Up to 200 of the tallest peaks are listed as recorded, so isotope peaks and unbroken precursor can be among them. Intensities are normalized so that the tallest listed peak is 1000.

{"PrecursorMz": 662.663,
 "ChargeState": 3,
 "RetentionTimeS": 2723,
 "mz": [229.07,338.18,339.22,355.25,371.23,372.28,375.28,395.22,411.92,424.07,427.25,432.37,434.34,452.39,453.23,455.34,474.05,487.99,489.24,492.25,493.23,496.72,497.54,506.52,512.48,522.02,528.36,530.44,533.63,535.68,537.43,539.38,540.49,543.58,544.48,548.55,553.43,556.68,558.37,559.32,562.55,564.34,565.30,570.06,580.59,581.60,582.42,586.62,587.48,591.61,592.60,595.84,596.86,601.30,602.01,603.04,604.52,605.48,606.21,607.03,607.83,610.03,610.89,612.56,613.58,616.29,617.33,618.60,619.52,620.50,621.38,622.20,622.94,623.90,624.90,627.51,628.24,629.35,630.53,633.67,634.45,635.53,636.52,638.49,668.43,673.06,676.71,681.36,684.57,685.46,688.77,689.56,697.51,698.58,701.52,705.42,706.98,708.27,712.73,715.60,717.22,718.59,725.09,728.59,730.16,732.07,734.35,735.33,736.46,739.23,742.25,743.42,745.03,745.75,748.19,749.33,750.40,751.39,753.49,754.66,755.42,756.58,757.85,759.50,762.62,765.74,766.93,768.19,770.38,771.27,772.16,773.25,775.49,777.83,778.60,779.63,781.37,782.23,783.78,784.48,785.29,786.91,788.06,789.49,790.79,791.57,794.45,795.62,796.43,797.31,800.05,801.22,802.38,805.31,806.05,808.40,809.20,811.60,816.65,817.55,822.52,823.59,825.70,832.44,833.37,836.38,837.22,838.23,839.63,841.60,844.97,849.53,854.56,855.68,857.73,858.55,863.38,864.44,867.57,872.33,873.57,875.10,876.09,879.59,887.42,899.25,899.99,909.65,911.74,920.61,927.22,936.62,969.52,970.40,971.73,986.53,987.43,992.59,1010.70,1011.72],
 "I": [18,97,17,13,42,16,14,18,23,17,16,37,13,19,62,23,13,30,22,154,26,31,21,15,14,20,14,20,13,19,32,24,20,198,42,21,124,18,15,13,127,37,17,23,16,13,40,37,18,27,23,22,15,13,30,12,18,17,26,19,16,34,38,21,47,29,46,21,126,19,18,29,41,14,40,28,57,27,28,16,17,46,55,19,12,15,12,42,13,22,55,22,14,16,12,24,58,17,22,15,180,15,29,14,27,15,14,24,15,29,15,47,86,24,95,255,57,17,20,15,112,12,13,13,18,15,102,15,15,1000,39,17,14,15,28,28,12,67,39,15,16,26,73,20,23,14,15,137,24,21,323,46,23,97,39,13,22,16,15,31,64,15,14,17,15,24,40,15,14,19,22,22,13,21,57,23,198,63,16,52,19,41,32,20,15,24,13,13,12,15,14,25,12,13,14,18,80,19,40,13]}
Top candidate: KLEPSGPISTINPC(cam)PPC(triox)K (confidence 35%)
Observed mass: 1984.967 Da
Fragment annotation: 371.23 b3, 492.25 y4, 493.23 y4+i, 553.43 b11-H2O^2, 562.55 b11^2, 619.52 b12^2, 748.19 b14^2, 749.33 y6, 750.40 y6+i, 822.52 b8, 823.59 b8+i, 863.38 y7, 864.44 y7+i

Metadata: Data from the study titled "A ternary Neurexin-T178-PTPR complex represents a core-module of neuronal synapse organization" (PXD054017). The study covers Mus musculus and Rattus norvegicus. Digestion enzyme: trypsin. Fragment tolerance: 0.5 m/z.